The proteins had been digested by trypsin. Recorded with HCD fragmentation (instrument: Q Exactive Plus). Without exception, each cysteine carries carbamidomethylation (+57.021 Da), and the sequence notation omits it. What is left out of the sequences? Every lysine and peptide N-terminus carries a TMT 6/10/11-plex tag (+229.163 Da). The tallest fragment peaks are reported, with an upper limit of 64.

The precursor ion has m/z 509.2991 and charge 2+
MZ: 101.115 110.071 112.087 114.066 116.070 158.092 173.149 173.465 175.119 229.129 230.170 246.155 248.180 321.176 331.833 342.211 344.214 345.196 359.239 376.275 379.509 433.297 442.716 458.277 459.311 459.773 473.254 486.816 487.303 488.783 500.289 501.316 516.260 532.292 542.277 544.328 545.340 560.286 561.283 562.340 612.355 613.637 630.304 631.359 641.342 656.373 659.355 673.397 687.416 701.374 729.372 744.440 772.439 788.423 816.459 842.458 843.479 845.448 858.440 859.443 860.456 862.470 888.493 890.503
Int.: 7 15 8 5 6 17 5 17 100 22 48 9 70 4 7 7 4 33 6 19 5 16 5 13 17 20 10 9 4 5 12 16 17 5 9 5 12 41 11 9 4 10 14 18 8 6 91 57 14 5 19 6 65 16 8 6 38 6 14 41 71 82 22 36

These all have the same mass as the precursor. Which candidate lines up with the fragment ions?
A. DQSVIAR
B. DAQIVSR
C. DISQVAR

A
Matches among the b and y ions: 11 for A, 4 for B and 7 for C.

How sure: high, 99%
Matched peaks:
112.09  imm(R-17)
158.09  y1-17
175.12  y1
229.13  y2-17
230.17  whole tag
246.16  y2
342.21  y3-17
345.20  b1
359.24  y3
473.25  b2
500.29  precursor-18^2
532.29  a3
542.28  b3-18
545.34  y5
560.29  b3
631.36  a4
641.34  b4-18
656.37  y6-17
659.36  b4
673.40  y6
744.44  a5
772.44  b5
843.48  b6